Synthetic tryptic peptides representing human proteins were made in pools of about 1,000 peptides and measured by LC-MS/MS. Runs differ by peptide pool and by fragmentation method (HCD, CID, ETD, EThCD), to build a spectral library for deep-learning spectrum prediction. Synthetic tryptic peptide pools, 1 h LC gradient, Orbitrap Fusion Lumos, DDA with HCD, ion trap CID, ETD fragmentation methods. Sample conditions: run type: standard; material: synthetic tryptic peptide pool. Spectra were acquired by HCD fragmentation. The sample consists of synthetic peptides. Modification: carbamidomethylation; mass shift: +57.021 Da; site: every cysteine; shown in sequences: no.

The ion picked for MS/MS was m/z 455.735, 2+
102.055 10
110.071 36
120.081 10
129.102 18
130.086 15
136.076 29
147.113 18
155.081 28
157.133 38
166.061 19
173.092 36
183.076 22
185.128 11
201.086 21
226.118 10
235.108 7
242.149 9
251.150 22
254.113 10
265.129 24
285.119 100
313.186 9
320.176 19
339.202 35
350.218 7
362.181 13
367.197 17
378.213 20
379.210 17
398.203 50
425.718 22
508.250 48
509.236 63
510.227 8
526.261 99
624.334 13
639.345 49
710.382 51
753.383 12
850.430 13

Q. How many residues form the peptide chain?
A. A total of 8 residues.

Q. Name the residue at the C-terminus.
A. It is glutamate (E).

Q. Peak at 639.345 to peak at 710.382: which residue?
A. Delta = 71.037; match: alanine (A) (residue mass 71.037).

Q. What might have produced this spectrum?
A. EAAIQLHE
Estimated confidence: near certain

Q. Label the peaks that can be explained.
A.
y2 285.119
y3 398.203
y4 526.261
y5 639.345
y5(2+) 320.176
y6 710.382
b2 201.086
y4-H2O 508.250
y4-NH3 509.236
b2-H2O 183.076
b3-H2O 254.113
b4-H2O 367.197
a1 102.055
a2 173.092
AI-CO internal 157.133
AI internal 185.128
IQ internal 242.149
LH internal 251.150
AIQ internal 313.186
QLH internal 379.210
immonium H 110.071

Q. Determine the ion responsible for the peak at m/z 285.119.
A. m/z 285.119 is y2: the last 2 residues (HE), charge 1+.